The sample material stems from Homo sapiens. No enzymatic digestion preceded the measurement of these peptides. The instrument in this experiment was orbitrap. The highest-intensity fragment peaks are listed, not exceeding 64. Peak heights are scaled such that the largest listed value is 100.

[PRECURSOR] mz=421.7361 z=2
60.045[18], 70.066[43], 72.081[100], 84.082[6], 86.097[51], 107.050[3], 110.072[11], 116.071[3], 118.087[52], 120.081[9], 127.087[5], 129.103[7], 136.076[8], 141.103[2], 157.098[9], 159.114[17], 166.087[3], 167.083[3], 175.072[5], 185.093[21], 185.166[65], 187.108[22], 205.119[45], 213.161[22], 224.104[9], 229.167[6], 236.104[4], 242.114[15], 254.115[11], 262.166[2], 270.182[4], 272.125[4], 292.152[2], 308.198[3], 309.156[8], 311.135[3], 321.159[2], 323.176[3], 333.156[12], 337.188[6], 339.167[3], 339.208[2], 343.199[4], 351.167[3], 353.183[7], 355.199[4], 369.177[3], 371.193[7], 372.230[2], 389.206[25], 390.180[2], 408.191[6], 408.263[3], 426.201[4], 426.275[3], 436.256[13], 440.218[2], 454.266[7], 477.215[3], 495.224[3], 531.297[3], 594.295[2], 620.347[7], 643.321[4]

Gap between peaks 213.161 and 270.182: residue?
The interval measures 57.021 and matches glycine (G), residue mass 57.021.

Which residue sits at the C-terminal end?
Valine (V)

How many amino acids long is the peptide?
Peptide length = 9 residues.

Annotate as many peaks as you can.
118.087 is y1+, 205.119 is y2+, 292.152 is y3+, 389.206 is y4+, 213.161 is b2+, 270.182 is b3+, 454.266 is b5+, 187.108 is y2-H2O+, 371.193 is y4-H2O+, 436.256 is b5-H2O+, 620.347 is b7-H2O+, 185.166 is a2+, 426.275 is a5+, 157.098 is int(PS-CO), 167.083 is int(PS-H2O), 175.072 is int(SS), 185.093 is int(PS), 224.104 is int(GPS-H2O), 242.114 is int(GPS), 254.115 is int(SPS-H2O), 272.125 is int(SPS), 339.167 is int(GPSP), 355.199 is int(LGPS), 369.177 is int(PSPS), 60.045 is immonium S, 70.066 is immonium P, 72.081 is immonium V, 86.097 is immonium L/I

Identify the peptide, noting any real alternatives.
VLGPSPSSV 99%

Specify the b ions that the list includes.
b2, b3 and b5.

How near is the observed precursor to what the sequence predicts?
Theoretical m/z = 421.7345, thus error = +3.7 ppm.